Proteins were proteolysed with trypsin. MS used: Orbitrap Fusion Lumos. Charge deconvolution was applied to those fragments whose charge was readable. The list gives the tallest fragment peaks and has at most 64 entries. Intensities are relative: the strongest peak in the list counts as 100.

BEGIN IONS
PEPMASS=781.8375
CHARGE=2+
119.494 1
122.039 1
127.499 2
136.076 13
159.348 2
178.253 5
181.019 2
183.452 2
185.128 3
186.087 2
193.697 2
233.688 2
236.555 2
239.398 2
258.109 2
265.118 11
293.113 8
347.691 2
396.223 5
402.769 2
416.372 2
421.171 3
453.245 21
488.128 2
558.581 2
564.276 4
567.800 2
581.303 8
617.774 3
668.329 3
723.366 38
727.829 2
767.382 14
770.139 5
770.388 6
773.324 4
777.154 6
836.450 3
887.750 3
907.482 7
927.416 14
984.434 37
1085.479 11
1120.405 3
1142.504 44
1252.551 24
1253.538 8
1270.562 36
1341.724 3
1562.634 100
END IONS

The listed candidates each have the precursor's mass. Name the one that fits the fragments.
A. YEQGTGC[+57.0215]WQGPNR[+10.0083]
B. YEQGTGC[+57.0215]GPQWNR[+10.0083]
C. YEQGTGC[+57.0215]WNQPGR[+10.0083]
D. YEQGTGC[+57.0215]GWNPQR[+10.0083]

YEQGTGC[+57.0215]WQGPNR[+10.0083], choice A. Totals of matched b and y ions: 12 for A, 9 for B, 10 for C and 9 for D.

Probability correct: 99%
Peak identities:
y1 +R[+10.0083]: 185.128
y3 +PN: 396.223
y4 +G: 453.245
y5 +Q: 581.303
y6 +W: 767.382
y7 +C[+57.0215]: 927.416
y8 +G: 984.434
y9 +T: 1085.479
y10 +G: 1142.504
y11 +Q: 1270.562
b2 +YE: 293.113
b3 +Q: 421.171
y5-17: 564.276
y11-18: 1252.551
y11-17: 1253.538
a2: 265.118
precursor-17^2: 773.324
QG internal: 186.087
EQ internal: 258.109
imm. Y: 136.076